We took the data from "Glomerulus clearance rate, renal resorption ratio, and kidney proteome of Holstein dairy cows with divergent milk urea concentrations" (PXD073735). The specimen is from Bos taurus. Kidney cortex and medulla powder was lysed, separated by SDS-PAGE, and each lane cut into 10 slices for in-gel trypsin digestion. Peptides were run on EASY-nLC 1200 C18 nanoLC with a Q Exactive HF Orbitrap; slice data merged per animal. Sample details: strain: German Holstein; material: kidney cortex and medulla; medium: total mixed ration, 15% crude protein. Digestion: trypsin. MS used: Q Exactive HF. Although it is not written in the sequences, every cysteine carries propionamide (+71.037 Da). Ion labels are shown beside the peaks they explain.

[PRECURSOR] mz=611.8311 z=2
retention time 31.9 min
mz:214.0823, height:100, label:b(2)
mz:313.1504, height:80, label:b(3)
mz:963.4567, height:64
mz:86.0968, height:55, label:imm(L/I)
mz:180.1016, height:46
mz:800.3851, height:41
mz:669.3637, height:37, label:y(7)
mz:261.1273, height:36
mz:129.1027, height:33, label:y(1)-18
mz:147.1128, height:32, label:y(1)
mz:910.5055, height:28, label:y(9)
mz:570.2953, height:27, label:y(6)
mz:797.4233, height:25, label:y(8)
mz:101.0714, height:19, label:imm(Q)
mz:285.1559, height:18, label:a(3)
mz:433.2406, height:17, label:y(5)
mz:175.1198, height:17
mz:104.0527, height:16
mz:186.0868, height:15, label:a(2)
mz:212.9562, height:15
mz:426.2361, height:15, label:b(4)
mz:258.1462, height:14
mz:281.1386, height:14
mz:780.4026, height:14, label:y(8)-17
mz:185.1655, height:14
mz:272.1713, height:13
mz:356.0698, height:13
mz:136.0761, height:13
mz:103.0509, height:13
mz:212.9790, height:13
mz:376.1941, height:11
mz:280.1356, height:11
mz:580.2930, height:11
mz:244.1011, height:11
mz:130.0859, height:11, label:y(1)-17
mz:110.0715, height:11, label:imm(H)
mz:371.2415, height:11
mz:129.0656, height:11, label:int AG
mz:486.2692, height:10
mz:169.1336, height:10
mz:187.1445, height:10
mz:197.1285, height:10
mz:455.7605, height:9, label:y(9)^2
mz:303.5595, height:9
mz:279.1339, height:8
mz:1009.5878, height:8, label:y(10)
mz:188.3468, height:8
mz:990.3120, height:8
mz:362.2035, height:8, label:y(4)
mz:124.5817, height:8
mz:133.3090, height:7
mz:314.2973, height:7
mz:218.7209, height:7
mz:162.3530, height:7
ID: (fo)-GQVLQVHAGSAK
Chance of being right: 0.85
PTMs: formylation on the N-terminus; Chemical formula: C52H87N17O17; Share of listed intensity explained: 53%; Bonds covered: 8 of 11; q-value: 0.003; Protein: Peroxisomal 2,4-dienoyl-CoA reductase [(3E)-enoyl-CoA-producing] (DECR2, Q3ZBW6); Location: 171-182; Species: Bos taurus; Neutral mass: 1221.648 Da